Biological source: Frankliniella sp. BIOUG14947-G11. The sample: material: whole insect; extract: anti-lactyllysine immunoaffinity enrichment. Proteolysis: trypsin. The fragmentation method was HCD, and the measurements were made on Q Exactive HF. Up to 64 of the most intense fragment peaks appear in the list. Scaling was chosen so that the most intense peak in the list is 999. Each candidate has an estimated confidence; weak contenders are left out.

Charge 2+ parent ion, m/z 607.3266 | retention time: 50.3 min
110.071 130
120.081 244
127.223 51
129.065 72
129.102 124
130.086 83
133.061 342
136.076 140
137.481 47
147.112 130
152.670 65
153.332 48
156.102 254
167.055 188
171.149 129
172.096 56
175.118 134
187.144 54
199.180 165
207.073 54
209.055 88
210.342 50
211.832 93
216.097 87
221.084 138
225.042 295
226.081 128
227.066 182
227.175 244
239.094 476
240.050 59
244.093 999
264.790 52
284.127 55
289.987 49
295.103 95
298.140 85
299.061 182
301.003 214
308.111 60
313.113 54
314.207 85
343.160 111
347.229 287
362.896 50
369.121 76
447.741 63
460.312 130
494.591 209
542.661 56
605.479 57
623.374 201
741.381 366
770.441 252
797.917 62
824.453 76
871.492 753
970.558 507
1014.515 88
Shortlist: {"DQVTFYLK[+72.0211]K": "90%"}
PTMs: lactylation on K8
Precursor mass error: -0.3 ppm
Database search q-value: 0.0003
Measured neutral mass: 1212.639 Da
Order not fixed by the main ion series: D1-Q2
Ions assigned:
- F immonium, 120.081
- y(1)-H2O, 129.102
- y(1)-NH3, 130.086
- Y immonium, 136.076
- y(1), 147.112
- a(2), 216.097
- b(2)-H2O, 226.081
- b(2)-NH3, 227.066
- b(2), 244.093
- int. LK[+72.0211], 314.207
- b(3), 343.160
- y(2), 347.229
- y(3), 460.312
- y(4), 623.374
- y(5), 770.441
- y(6), 871.492
- y(7), 970.558